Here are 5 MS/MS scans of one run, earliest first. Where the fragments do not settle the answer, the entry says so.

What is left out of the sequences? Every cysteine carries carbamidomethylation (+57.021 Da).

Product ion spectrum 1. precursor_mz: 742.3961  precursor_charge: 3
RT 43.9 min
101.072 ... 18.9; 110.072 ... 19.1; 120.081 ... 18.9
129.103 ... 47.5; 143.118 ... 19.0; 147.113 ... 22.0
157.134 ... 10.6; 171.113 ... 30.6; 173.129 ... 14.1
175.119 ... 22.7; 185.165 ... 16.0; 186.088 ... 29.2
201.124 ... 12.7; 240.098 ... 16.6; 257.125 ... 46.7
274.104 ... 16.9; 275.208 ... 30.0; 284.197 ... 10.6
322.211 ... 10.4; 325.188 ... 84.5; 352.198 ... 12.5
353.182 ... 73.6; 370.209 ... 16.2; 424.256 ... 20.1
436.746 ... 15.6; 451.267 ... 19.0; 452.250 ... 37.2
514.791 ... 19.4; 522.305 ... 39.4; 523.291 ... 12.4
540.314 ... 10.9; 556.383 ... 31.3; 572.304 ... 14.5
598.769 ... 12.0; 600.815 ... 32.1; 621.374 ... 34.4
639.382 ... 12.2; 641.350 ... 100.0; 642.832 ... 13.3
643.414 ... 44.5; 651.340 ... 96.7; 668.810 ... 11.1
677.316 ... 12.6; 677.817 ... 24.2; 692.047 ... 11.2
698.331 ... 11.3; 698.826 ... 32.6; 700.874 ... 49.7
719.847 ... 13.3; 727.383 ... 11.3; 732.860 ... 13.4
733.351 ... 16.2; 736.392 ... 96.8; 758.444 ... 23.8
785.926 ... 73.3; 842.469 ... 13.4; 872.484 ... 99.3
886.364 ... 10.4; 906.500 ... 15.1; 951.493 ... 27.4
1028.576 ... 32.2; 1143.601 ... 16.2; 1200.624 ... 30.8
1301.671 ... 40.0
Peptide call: QRQ(+0.98)GAIVAVTGDGVNDSPALKK
Conf.: uncertain, 55%
Other contenders: Q(+0.98)RQGAIVAVTGDGVNDSPALKK (outside chance, 15%); QRQGAIVAVTGDGVNDSPALKK isolated at M+1 (outside chance, 15%); QR(+0.98)QGAIVAVTGDGVNDSPALKK (outside chance, 5%)
Peaks accounted for (first sequence):
101.072 ... 18.9 a1; 110.072 ... 19.1 ?; 120.081 ... 18.9 ?
129.103 ... 47.5 y1-H2O; 143.118 ... 19.0 int(VA-CO); 147.113 ... 22.0 y1
157.134 ... 10.6 ?; 171.113 ... 30.6 int(VA); 173.129 ... 14.1 int(VT-CO)
175.119 ... 22.7 ?; 185.165 ... 16.0 ?; 186.088 ... 29.2 ?
201.124 ... 12.7 int(VT); 240.098 ... 16.6 ?; 257.125 ... 46.7 ?
274.104 ... 16.9 int(TGD); 275.208 ... 30.0 y2; 284.197 ... 10.6 int(AIV)
322.211 ... 10.4 y6++; 325.188 ... 84.5 ?; 352.198 ... 12.5 ?
353.182 ... 73.6 ?; 370.209 ... 16.2 ?; 424.256 ... 20.1 ?
436.746 ... 15.6 y8++; 451.267 ... 19.0 ?; 452.250 ... 37.2 ?
514.791 ... 19.4 y10++; 522.305 ... 39.4 ?; 523.291 ... 12.4 ?
540.314 ... 10.9 ?; 556.383 ... 31.3 y5; 572.304 ... 14.5 y11++
598.769 ... 12.0 ?; 600.815 ... 32.1 y12++; 621.374 ... 34.4 ?
639.382 ... 12.2 ?; 641.350 ... 100.0 ?; 642.832 ... 13.3 y13-NH3++
643.414 ... 44.5 y6; 651.340 ... 96.7 y13++; 668.810 ... 11.1 ?
677.316 ... 12.6 ?; 677.817 ... 24.2 ?; 692.047 ... 11.2 ?
698.331 ... 11.3 ?; 698.826 ... 32.6 ?; 700.874 ... 49.7 y14++
719.847 ... 13.3 ?; 727.383 ... 11.3 y15-H2O++; 732.860 ... 13.4 ?
733.351 ... 16.2 ?; 736.392 ... 96.8 y15++; 758.444 ... 23.8 y7
785.926 ... 73.3 y16++; 842.469 ... 13.4 y17++; 872.484 ... 99.3 y8
886.364 ... 10.4 ?; 906.500 ... 15.1 y19++; 951.493 ... 27.4 ?
1028.576 ... 32.2 y10; 1143.601 ... 16.2 y11; 1200.624 ... 30.8 y12
1301.671 ... 40.0 y13

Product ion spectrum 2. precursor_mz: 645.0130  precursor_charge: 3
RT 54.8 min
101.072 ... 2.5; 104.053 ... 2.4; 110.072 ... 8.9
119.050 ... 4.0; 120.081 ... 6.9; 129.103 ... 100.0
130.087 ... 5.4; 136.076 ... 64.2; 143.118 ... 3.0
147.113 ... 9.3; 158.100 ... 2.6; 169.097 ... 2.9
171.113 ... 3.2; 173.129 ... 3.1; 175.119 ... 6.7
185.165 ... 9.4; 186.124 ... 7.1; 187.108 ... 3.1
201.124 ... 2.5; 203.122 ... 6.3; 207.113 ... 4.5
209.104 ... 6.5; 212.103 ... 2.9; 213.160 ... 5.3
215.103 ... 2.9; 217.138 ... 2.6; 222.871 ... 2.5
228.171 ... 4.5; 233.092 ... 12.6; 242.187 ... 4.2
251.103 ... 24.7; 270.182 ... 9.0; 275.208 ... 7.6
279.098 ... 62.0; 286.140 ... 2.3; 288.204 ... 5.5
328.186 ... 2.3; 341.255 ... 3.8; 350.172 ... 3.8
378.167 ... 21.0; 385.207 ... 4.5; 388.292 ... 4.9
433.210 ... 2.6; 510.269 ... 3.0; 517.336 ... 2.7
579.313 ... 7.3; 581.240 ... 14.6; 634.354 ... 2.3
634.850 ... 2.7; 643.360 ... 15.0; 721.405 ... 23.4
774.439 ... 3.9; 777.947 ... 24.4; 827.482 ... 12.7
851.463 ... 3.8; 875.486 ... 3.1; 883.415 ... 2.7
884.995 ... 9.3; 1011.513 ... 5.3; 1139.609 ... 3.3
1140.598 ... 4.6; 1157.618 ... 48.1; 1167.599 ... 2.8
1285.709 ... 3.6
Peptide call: YDVLGVKPNATQEELKK isolated at M+1
Conf.: probable, 90%
Other contenders: nothing close
Molecular formula: C86H142N22O28
Calculated mass: 1931.0364 Da
Explained intensity: 80%
Bonds covered: 12 of 16
From protein: DnaJ homolog subfamily A member 1 (DNAJA1, P31689)
Taxon: Homo sapiens
Residues the ladder does not order: G5-V6, P8-A10, Q12-E13
Peaks accounted for:
101.072 ... 2.5 Q immonium; 104.053 ... 2.4 ?; 110.072 ... 8.9 ?
119.050 ... 4.0 ?; 120.081 ... 6.9 ?; 129.103 ... 100.0 y1-H2O
130.087 ... 5.4 y1-NH3; 136.076 ... 64.2 Y immonium; 143.118 ... 3.0 int(LG-CO)
147.113 ... 9.3 y1; 158.100 ... 2.6 ?; 169.097 ... 2.9 ?
171.113 ... 3.2 int(LG); 173.129 ... 3.1 ?; 175.119 ... 6.7 ?
185.165 ... 9.4 int(VL-CO); 186.124 ... 7.1 ?; 187.108 ... 3.1 int(DV-CO)
201.124 ... 2.5 ?; 203.122 ... 6.3 ?; 207.113 ... 4.5 ?
209.104 ... 6.5 ?; 212.103 ... 2.9 int(PN); 213.160 ... 5.3 int(VL)
215.103 ... 2.9 int(DV); 217.138 ... 2.6 ?; 222.871 ... 2.5 ?
228.171 ... 4.5 int(VK); 233.092 ... 12.6 ?; 242.187 ... 4.2 int(LK)
251.103 ... 24.7 a2; 270.182 ... 9.0 int(VLG); 275.208 ... 7.6 y2
279.098 ... 62.0 b2; 286.140 ... 2.3 ?; 288.204 ... 5.5 ?
328.186 ... 2.3 int(DVL); 341.255 ... 3.8 ?; 350.172 ... 3.8 a3
378.167 ... 21.0 b3; 385.207 ... 4.5 int(DVLG); 388.292 ... 4.9 y3
433.210 ... 2.6 ?; 510.269 ... 3.0 ?; 517.336 ... 2.7 y4
579.313 ... 7.3 y10++; 581.240 ... 14.6 ?; 634.354 ... 2.3 y11-H2O++
634.850 ... 2.7 y11-NH3++; 643.360 ... 15.0 y11++; 721.405 ... 23.4 y13++
774.439 ... 3.9 y6; 777.947 ... 24.4 y14++; 827.482 ... 12.7 y15++
851.463 ... 3.8 ?; 875.486 ... 3.1 y7; 883.415 ... 2.7 ?
884.995 ... 9.3 y16++; 1011.513 ... 5.3 ?; 1139.609 ... 3.3 y10-H2O
1140.598 ... 4.6 b11-H2O; 1157.618 ... 48.1 y10; 1167.599 ... 2.8 ?
1285.709 ... 3.6 y11

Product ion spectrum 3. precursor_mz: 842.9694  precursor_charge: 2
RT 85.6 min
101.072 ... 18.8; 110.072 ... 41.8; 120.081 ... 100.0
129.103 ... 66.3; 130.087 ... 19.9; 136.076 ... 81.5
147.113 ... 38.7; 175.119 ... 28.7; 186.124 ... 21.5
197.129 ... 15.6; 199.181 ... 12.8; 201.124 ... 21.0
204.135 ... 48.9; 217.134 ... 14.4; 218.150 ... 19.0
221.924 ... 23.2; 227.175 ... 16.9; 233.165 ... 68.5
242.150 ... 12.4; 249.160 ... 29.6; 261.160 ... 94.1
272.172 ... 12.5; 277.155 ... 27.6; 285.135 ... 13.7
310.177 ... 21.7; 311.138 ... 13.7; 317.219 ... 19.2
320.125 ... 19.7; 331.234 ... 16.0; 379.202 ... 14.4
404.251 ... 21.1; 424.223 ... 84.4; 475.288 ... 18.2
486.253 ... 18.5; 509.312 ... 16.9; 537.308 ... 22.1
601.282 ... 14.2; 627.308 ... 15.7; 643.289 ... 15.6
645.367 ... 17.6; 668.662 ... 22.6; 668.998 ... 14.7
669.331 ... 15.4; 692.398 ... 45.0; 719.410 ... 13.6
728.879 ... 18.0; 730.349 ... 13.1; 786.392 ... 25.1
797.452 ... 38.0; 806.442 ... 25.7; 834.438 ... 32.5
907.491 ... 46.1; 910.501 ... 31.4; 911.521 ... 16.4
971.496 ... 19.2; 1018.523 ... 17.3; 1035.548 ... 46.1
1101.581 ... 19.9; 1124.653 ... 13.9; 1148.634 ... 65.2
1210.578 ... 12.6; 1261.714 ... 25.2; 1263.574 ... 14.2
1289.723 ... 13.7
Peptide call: LFYLLQTNPTYLAK
Conf.: secure, 99%
Other contenders: nothing close
Molecular formula: C82H125N17O21
Calculated mass: 1683.9236 Da
Explained intensity: 58%
Bonds covered: 10 of 13
From protein: Ras GTPase-activating-like protein IQGAP1 (IQGAP1, P46940)
Taxon: Homo sapiens
Residues the ladder does not order: L1-F2, P9-Y11
Peaks accounted for:
101.072 ... 18.8 Q immonium; 110.072 ... 41.8 ?; 120.081 ... 100.0 F immonium
129.103 ... 66.3 y1-H2O; 130.087 ... 19.9 y1-NH3; 136.076 ... 81.5 Y immonium
147.113 ... 38.7 y1; 175.119 ... 28.7 ?; 186.124 ... 21.5 ?
197.129 ... 15.6 ?; 199.181 ... 12.8 int(LL-CO); 201.124 ... 21.0 y2-NH3
204.135 ... 48.9 ?; 217.134 ... 14.4 ?; 218.150 ... 19.0 y2
221.924 ... 23.2 ?; 227.175 ... 16.9 int(LL); 233.165 ... 68.5 a2
242.150 ... 12.4 int(LQ); 249.160 ... 29.6 int(YL-CO); 261.160 ... 94.1 b2
272.172 ... 12.5 ?; 277.155 ... 27.6 int(YL); 285.135 ... 13.7 ?
310.177 ... 21.7 ?; 311.138 ... 13.7 int(FY); 317.219 ... 19.2 ?
320.125 ... 19.7 ?; 331.234 ... 16.0 y3; 379.202 ... 14.4 ?
404.251 ... 21.1 ?; 424.223 ... 84.4 b3; 475.288 ... 18.2 ?
486.253 ... 18.5 ?; 509.312 ... 16.9 a4; 537.308 ... 22.1 b4
601.282 ... 14.2 ?; 627.308 ... 15.7 ?; 643.289 ... 15.6 ?
645.367 ... 17.6 ?; 668.662 ... 22.6 ?; 668.998 ... 14.7 ?
669.331 ... 15.4 ?; 692.398 ... 45.0 y6; 719.410 ... 13.6 ?
728.879 ... 18.0 ?; 730.349 ... 13.1 ?; 786.392 ... 25.1 ?
797.452 ... 38.0 ?; 806.442 ... 25.7 y7; 834.438 ... 32.5 ?
907.491 ... 46.1 y8; 910.501 ... 31.4 ?; 911.521 ... 16.4 ?
971.496 ... 19.2 ?; 1018.523 ... 17.3 y9-NH3; 1035.548 ... 46.1 y9
1101.581 ... 19.9 ?; 1124.653 ... 13.9 ?; 1148.634 ... 65.2 y10
1210.578 ... 12.6 ?; 1261.714 ... 25.2 y11; 1263.574 ... 14.2 ?
1289.723 ... 13.7 ?

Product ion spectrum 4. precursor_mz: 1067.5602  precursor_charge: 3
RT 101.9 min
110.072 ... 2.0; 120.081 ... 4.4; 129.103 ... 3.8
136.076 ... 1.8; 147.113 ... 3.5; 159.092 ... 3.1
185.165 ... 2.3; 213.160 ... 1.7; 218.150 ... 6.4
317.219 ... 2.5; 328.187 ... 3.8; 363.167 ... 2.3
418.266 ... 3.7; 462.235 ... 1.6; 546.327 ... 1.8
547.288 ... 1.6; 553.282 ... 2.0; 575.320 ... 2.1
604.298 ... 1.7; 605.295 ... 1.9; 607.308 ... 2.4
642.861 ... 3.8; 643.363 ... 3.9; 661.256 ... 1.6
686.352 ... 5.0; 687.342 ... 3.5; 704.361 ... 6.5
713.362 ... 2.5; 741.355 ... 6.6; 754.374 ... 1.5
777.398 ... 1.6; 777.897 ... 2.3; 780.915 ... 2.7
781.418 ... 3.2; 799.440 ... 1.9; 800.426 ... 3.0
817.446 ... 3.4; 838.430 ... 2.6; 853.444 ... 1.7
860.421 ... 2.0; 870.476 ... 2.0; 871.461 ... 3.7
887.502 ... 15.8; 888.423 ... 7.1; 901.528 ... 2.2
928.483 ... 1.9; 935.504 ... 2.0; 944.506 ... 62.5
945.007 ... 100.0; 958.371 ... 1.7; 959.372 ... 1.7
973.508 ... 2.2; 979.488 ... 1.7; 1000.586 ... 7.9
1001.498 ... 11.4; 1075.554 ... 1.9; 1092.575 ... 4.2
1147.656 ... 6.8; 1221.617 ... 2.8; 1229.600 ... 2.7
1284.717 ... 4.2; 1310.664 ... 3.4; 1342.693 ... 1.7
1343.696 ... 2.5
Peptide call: LGNPKSDEMNVKVLDFEHFLPMLQTVAK
Conf.: probable, 90%
Other contenders: nothing close
Molecular formula: C144H230N36O42S2
Calculated mass: 3199.6410 Da
Explained intensity: 67%
Bonds covered: 12 of 27
From protein: Myosin light polypeptide 6 (MYL6, P60660)
Taxon: Homo sapiens
Residues the ladder does not order: L1-K12, V13-L14, F16-E17, P21-L23
Peaks accounted for:
110.072 ... 2.0 H immonium; 120.081 ... 4.4 F immonium; 129.103 ... 3.8 y1-H2O
136.076 ... 1.8 ?; 147.113 ... 3.5 y1; 159.092 ... 3.1 ?
185.165 ... 2.3 ?; 213.160 ... 1.7 ?; 218.150 ... 6.4 y2
317.219 ... 2.5 y3; 328.187 ... 3.8 int(VLD); 363.167 ... 2.3 ?
418.266 ... 3.7 y4; 462.235 ... 1.6 ?; 546.327 ... 1.8 y5
547.288 ... 1.6 ?; 553.282 ... 2.0 ?; 575.320 ... 2.1 ?
604.298 ... 1.7 ?; 605.295 ... 1.9 ?; 607.308 ... 2.4 ?
642.861 ... 3.8 y11++; 643.363 ... 3.9 y11++ iso1; 661.256 ... 1.6 ?
686.352 ... 5.0 ?; 687.342 ... 3.5 ?; 704.361 ... 6.5 ?
713.362 ... 2.5 ?; 741.355 ... 6.6 ?; 754.374 ... 1.5 ?
777.398 ... 1.6 ?; 777.897 ... 2.3 ?; 780.915 ... 2.7 y13++
781.418 ... 3.2 y13++ iso1; 799.440 ... 1.9 ?; 800.426 ... 3.0 ?
817.446 ... 3.4 ?; 838.430 ... 2.6 y14++; 853.444 ... 1.7 ?
860.421 ... 2.0 ?; 870.476 ... 2.0 y8-NH3; 871.461 ... 3.7 ?
887.502 ... 15.8 y8; 888.423 ... 7.1 ?; 901.528 ... 2.2 ?
928.483 ... 1.9 ?; 935.504 ... 2.0 y16-H2O++; 944.506 ... 62.5 y16++
945.007 ... 100.0 y16++ iso1; 958.371 ... 1.7 ?; 959.372 ... 1.7 ?
973.508 ... 2.2 ?; 979.488 ... 1.7 ?; 1000.586 ... 7.9 y9
1001.498 ... 11.4 ?; 1075.554 ... 1.9 ?; 1092.575 ... 4.2 ?
1147.656 ... 6.8 y10; 1221.617 ... 2.8 ?; 1229.600 ... 2.7 ?
1284.717 ... 4.2 y11; 1310.664 ... 3.4 ?; 1342.693 ... 1.7 ?
1343.696 ... 2.5 ?

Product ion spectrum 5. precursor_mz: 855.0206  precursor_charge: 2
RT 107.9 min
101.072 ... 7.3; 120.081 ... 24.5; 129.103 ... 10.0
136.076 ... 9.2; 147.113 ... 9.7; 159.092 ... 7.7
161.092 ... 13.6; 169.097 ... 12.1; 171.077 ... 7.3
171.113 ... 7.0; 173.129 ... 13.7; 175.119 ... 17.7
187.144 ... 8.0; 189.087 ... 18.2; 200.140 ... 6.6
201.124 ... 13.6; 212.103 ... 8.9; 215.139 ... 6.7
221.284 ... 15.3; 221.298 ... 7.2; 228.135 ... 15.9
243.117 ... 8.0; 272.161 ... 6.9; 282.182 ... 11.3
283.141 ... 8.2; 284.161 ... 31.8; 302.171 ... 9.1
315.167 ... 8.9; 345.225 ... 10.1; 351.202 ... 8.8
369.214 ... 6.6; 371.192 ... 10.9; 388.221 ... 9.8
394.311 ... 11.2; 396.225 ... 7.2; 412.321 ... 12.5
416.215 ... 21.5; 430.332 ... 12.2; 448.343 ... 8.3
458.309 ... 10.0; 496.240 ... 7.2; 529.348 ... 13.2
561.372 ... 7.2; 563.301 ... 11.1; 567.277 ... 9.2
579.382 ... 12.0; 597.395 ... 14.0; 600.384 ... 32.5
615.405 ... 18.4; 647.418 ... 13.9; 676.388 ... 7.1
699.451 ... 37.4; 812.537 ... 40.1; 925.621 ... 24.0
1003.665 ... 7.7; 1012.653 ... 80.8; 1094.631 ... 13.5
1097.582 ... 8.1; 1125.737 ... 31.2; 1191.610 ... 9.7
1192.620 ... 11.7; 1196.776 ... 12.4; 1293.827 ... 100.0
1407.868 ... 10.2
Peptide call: TSLNPALSLLVAALAVR
Conf.: secure, 99%
Other contenders: nothing close
Molecular formula: C77H137N21O22
Calculated mass: 1708.0247 Da
Explained intensity: 70%
Bonds covered: 14 of 16
From protein: Hydroxyproline dehydrogenase (PRODH2, Q9UF12)
Taxon: Homo sapiens
Residues the ladder does not order: T1-S2, A15-V16
Peaks accounted for:
101.072 ... 7.3 ?; 120.081 ... 24.5 ?; 129.103 ... 10.0 ?
136.076 ... 9.2 ?; 147.113 ... 9.7 ?; 159.092 ... 7.7 ?
161.092 ... 13.6 a2; 169.097 ... 12.1 int(PA); 171.077 ... 7.3 b2-H2O
171.113 ... 7.0 int(VA); 173.129 ... 13.7 int(SL-CO); 175.119 ... 17.7 y1
187.144 ... 8.0 ?; 189.087 ... 18.2 b2; 200.140 ... 6.6 int(LN-CO)
201.124 ... 13.6 int(SL); 212.103 ... 8.9 int(NP); 215.139 ... 6.7 ?
221.284 ... 15.3 ?; 221.298 ... 7.2 ?; 228.135 ... 15.9 int(LN)
243.117 ... 8.0 ?; 272.161 ... 6.9 int(ALS); 282.182 ... 11.3 int(PAL)
283.141 ... 8.2 int(NPA); 284.161 ... 31.8 b3-H2O; 302.171 ... 9.1 b3
315.167 ... 8.9 int(SLN); 345.225 ... 10.1 y3; 351.202 ... 8.8 ?
369.214 ... 6.6 int(PALS); 371.192 ... 10.9 ?; 388.221 ... 9.8 a4
394.311 ... 11.2 ?; 396.225 ... 7.2 int(LNPA); 412.321 ... 12.5 ?
416.215 ... 21.5 b4; 430.332 ... 12.2 ?; 448.343 ... 8.3 ?
458.309 ... 10.0 y4; 496.240 ... 7.2 b5-NH3; 529.348 ... 13.2 y5
561.372 ... 7.2 ?; 563.301 ... 11.1 ?; 567.277 ... 9.2 b6-NH3
579.382 ... 12.0 ?; 597.395 ... 14.0 ?; 600.384 ... 32.5 y6
615.405 ... 18.4 ?; 647.418 ... 13.9 y13++; 676.388 ... 7.1 ?
699.451 ... 37.4 y7; 812.537 ... 40.1 y8; 925.621 ... 24.0 y9
1003.665 ... 7.7 ?; 1012.653 ... 80.8 y10; 1094.631 ... 13.5 ?
1097.582 ... 8.1 ?; 1125.737 ... 31.2 y11; 1191.610 ... 9.7 ?
1192.620 ... 11.7 ?; 1196.776 ... 12.4 y12; 1293.827 ... 100.0 y13
1407.868 ... 10.2 y14

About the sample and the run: Biological source: Homo sapiens. The sample: material: kidney tissue; method: LC-MS/MS, Q Exactive HF. Peptide fragmentation: HCD.